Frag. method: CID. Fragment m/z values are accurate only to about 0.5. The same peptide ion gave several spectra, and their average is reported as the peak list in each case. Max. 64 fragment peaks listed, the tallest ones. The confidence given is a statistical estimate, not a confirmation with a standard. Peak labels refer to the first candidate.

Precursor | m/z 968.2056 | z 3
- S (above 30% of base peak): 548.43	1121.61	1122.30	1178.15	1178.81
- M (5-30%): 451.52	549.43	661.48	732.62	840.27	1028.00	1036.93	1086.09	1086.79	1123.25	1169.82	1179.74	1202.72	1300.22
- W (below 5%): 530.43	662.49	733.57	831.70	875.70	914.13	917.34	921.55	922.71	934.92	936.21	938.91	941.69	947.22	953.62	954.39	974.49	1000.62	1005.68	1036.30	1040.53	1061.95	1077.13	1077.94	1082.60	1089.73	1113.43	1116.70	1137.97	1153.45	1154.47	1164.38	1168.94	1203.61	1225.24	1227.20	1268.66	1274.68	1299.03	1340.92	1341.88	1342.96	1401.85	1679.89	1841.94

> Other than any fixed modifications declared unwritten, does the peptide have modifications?
Yes, as follows: an iTRAQ 8-plex tag on the N-terminus and an iTRAQ 8-plex tag on K20.

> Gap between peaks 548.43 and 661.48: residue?
Gap of 113.05 observed, consistent with residue mass 113.08 for leucine or isoleucine (L/I).

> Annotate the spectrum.
y1 451.52
y2 548.43
y3 661.48
y4 732.62
b5 875.70
b6 974.49
b7 1089.73
b8 1202.72
b10 1401.85
b13 1841.94
b13^2 921.55
b16^2 1086.09
b17^2 1121.61
b18^2 1178.15
y2-H2O 530.43
b16-H2O^2 1077.13
b15-H2O^2 or b15-NH3^2 1028.00
y2 13C 549.43
y3 13C 662.49
y4 13C 733.57
b8 13C 1203.61

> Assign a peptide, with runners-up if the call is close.
[+304.2054]-SLQELVDLAQNYYTEVAIPK[+304.2054] (prob. 0.99)

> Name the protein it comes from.
Protein REDUCED CHLOROPLAST COVERAGE 1 (REC1, F4HS99), residues 669 to 688.

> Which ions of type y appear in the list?
y1, y2, y3 and y4.

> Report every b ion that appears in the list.
b5, b6, b7, b8, b10, b13, b16, b17 and b18.

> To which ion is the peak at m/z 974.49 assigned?
Ion b6 is the peak at m/z 974.49: the first 6 residues (SLQELV), charge 1+.